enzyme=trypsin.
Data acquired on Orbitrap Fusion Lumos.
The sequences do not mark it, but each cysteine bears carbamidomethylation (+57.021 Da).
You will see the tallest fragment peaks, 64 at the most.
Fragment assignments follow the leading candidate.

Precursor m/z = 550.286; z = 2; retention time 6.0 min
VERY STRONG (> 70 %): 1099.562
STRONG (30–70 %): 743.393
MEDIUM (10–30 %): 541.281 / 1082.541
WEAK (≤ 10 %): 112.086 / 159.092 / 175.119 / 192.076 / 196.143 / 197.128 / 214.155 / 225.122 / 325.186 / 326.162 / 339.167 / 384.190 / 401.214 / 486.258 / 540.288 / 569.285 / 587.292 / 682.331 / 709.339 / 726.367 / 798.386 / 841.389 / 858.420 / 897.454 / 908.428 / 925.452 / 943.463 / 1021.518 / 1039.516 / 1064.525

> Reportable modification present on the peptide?
None.

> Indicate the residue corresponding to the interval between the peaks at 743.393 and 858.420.
Subtraction gives 115.027, which matches the residue mass of aspartate (D) (115.027).

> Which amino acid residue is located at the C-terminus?
That is arginine (R).

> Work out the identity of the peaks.
y1 +R = 175.119; y3 +PE = 401.214; y5 +WR = 743.393; y6 +D = 858.420; y7^2 +L = 486.258; b7 = 925.452; y3-17 = 384.190; y4-17 = 540.288; y5-17 = 726.367; y6-17 = 841.389; b2-17 = 225.122; b3-18 = 339.167; b5-17 = 682.331; b7-17 = 908.428; a2 = 214.155; a7 = 897.454; precursor-18^2 = 541.281; precursor = 1099.562; internal WRPE = 569.285; imm R-17 = 112.086; imm W = 159.092

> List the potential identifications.
1) QLDWRPER (confidence 0.99)

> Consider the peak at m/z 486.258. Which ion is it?
mz=486.258; ion=y7^2; description=the last 7 residues (LDWRPER), charge 2+

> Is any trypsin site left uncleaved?
No missed sites.